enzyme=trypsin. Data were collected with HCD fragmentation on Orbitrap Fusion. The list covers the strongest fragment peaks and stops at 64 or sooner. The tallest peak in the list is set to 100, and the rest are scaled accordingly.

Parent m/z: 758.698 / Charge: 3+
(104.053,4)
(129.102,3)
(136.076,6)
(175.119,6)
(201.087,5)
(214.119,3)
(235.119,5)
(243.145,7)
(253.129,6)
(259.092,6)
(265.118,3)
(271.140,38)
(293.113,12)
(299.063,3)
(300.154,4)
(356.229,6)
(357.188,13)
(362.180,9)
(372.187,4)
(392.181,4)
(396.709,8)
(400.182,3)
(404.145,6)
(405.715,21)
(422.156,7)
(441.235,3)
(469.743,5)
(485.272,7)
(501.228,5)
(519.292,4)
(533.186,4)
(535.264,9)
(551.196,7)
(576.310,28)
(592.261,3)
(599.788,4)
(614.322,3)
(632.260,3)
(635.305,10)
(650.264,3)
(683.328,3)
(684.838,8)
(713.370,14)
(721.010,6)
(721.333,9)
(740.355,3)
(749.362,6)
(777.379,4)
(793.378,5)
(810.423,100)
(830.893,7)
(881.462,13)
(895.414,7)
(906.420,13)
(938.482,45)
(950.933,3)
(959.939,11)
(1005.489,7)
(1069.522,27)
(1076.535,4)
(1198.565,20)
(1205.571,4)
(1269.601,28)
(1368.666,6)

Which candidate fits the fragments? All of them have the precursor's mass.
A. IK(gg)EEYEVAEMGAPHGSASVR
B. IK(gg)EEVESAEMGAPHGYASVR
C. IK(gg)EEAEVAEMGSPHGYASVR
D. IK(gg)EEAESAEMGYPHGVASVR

Answer A: IK(gg)EEYEVAEMGAPHGSASVR. Ion matches (b and y): 30 for A, 9 for B, 7 for C and 7 for D.

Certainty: 0.99
What each peak is: 810.423 [y8] | 938.482 [y10] | 576.310 [y6] | 1269.601 [y13] | 1069.522 [y11] | 405.715 [y8++] | 1198.565 [y12] | 713.370 [y7] | 906.420 [b6] | 881.462 [y9] | 357.188 [y7++] | 293.113 [int. EY] | 959.939 [y18++] | 635.305 [y13++] | 535.264 [y11++] | 684.838 [y14++] | 396.709 [y8-H2O++] | 422.156 [int. EEY] | 895.414 [y17++] | 830.893 [y16++] | 485.272 [b3] | 551.196 [int. EEYE] | 1005.489 [b7] | 404.145 [int. EEY-H2O] | 356.229 [b2] | 259.092 [int. EE] | 136.076 [Y immonium] | 721.010 [y19+++] | 1368.666 [y14] | 175.119 [y1] | 749.362 [y15++] | 235.119 [int. PH] | 469.743 [y10++] | 201.087 [int. AE] | 501.228 [int. K(gg)EE] | 1205.571 [b9] | 519.292 [y5] | 599.788 [y12++] | 777.379 [b5] | 372.187 [int. K(gg)E] | 1076.535 [b8] | 104.053 [M immonium] | 392.181 [int. YEV] | 300.154 [int. EVA] | 265.118 [int. EY-CO] | 740.355 [y15-H2O++] | 950.933 [y18-H2O++] | 441.235 [y9++]